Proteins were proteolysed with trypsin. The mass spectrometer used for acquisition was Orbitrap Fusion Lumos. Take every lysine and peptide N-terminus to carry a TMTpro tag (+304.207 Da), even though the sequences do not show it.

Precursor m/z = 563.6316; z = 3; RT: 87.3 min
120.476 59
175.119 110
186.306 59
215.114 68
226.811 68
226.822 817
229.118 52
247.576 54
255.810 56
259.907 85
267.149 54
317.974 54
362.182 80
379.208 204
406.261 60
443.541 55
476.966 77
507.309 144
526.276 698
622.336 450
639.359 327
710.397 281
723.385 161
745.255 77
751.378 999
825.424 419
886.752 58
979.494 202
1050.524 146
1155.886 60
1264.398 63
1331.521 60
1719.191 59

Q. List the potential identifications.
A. TTDELDAIFFGR
Probability: 99%

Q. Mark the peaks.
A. {"b4": 751.378, "y4": 526.276, "b3": 622.336, "y7": 825.424, "y5": 639.359, "y6": 710.397, "y3": 379.208, "b6": 979.494, "a4": 723.385, "b7": 1050.524, "b2": 507.309, "y1": 175.119, "y3-NH3": 362.182, "y2-NH3": 215.114, "b1": 406.261, "internal-LD": 229.118}

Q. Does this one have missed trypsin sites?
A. No.

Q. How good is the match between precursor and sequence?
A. Taking 563.6320 as the calculated m/z, the error equals -0.7 ppm.